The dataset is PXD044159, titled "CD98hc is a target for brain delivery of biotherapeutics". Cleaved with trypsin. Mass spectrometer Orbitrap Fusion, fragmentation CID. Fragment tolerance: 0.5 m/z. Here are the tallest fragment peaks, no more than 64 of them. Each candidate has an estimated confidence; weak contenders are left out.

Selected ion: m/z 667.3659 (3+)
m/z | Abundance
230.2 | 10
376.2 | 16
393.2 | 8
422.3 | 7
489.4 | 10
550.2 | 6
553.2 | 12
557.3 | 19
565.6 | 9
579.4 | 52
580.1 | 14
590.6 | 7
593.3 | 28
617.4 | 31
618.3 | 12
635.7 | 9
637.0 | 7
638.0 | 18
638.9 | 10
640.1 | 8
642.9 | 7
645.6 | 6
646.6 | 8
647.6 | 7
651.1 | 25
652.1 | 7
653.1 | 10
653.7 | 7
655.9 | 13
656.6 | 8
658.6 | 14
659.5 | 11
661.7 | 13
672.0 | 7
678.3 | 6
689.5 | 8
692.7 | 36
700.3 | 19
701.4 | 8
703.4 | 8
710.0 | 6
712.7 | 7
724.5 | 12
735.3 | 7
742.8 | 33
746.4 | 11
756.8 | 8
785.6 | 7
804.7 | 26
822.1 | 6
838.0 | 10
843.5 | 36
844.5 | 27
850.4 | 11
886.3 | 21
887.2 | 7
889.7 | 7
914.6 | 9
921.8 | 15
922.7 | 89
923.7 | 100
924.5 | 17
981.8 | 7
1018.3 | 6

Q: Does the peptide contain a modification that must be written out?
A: Yes, record a TMT 6/10/11-plex tag on the N-terminus, carbamidomethylation on C2 and a TMT 6/10/11-plex tag on K13.

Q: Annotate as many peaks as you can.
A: y1 at 376.2, y2 at 489.4, y4 at 617.4, y5 at 746.4, y6 at 843.5, y6 2+ at 422.3, y10 2+ at 651.1, y11 2+ at 724.5, b1 at 393.2, b2 at 553.2, b3 at 700.3, b7 2+ at 579.4, b9 2+ at 692.7, b11 2+ at 756.8, p-H2O 3+ at 661.7, y4 isotope at 618.3, b3 isotope at 701.4

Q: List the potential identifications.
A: [TMT6plex]-YC[Carbamidomethyl]FPFGRPEGALK[TMT6plex], 0.99

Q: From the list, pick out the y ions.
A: y1, y2, y4, y5, y6, y10 and y11.

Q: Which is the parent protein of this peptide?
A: Calcium-dependent secretion activator 1 (CADPS, Q9ULU8), residues 799 to 811; number of other genes with the same peptide: 1.

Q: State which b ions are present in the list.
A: b1, b2, b3, b7, b9 and b11.

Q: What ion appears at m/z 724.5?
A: m/z 724.5 is due to y11 2+, that is, the last 11 residues (FPFGRPEGALK), charge 2+.